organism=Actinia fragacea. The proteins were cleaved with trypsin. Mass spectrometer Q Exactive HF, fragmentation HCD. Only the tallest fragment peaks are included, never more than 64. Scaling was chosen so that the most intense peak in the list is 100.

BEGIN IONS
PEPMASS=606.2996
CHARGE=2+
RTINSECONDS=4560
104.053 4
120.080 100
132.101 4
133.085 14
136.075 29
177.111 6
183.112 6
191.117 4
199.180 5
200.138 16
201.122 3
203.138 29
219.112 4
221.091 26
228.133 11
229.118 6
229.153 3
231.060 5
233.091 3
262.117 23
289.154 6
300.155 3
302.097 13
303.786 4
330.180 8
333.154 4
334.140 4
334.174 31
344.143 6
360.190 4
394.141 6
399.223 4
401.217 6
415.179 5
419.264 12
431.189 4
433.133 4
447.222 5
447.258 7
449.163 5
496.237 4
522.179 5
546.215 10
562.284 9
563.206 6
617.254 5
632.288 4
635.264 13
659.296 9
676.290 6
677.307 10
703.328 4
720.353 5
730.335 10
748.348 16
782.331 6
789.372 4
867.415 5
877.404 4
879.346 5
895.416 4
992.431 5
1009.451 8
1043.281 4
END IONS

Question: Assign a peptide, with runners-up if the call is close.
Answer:
- YGLIDDAFNLA 99%

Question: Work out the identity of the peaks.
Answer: 120.080 -> immonium F, 136.075 -> immonium Y, 191.117 -> int(AF-CO), 200.138 -> int(NL-CO), 201.122 -> int(ID-CO), 203.138 -> y2+, 219.112 -> int(AF), 221.091 -> b2+, 228.133 -> int(NL), 229.118 -> int(ID), 231.060 -> int(DD), 262.117 -> int(FN), 300.155 -> y3-NH3+, 302.097 -> int(DDA), 333.154 -> int(AFN), 334.140 -> int(DAF), 334.174 -> b3+, 344.143 -> int(IDD), 399.223 -> int(GLID), 415.179 -> int(IDDA), 419.264 -> a4+, 447.222 -> y4-NH3+, 447.258 -> b4+, 449.163 -> int(DDAF), 562.284 -> b5+, 659.296 -> b6-H2O+, 677.307 -> b6+, 720.353 -> a7+, 730.335 -> b7-H2O+, 748.348 -> b7+, 867.415 -> a8+, 877.404 -> b8-H2O+, 895.416 -> b8+, 992.431 -> b9-NH3+, 1009.451 -> b9+

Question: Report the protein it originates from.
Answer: Aminopeptidase (LOC116303099, A0A6P8IPN2, Actinia tenebrosa), residues 666 to 676 (shared; other genes: 1).

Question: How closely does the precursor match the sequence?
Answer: That is an error of -1.9 ppm, since the calculated m/z is 606.3008.

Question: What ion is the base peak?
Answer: m/z: 120.080 | Ion: immonium F | Description: the immonium ion of phenylalanine

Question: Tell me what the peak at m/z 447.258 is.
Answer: m/z 447.258 corresponds to b4+, i.e. the first 4 residues (YGLI), charge 1+.